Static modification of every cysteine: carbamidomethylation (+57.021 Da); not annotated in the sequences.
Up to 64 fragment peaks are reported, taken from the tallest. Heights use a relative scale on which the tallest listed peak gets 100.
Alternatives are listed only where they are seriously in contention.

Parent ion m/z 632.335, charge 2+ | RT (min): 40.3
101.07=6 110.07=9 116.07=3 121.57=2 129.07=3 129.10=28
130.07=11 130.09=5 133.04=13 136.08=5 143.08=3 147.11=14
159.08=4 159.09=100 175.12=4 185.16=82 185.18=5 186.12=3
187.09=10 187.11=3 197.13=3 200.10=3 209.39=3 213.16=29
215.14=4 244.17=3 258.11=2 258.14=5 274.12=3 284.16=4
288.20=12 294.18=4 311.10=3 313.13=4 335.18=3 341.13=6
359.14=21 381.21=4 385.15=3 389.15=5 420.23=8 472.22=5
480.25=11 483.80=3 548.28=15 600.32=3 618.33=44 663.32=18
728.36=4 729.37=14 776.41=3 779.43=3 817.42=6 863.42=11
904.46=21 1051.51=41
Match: IVSTSLDCLQK (0.99)
Modified residues: only the fixed ones
Formula: C53H94N14O19S
Matched intensity: 43%
Taxon: Homo sapiens
Measured neutral mass: 1262.655 Da
Residues whose order the peaks leave open: I1-V2, S3-T4, C8-Q10
Identified fragments:
  101.07 immonium Q
  129.10 y1-H2O
  130.09 y1-NH3
  133.04 immonium C(cam)
  147.11 y1
  185.16 a2
  213.16 b2
  258.14 y2-NH3
  389.15 internal LDC
  548.28 y4
  663.32 y5
  776.41 y6
  863.42 y7
  1051.51 y9

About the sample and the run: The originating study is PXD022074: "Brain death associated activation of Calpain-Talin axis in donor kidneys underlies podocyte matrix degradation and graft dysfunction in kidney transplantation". Taxon: Homo sapiens. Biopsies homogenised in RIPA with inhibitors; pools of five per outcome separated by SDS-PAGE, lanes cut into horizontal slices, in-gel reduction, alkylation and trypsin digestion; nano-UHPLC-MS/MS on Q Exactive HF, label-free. The proteins underwent trypsin digestion. MS/MS acquired on Q Exactive HF.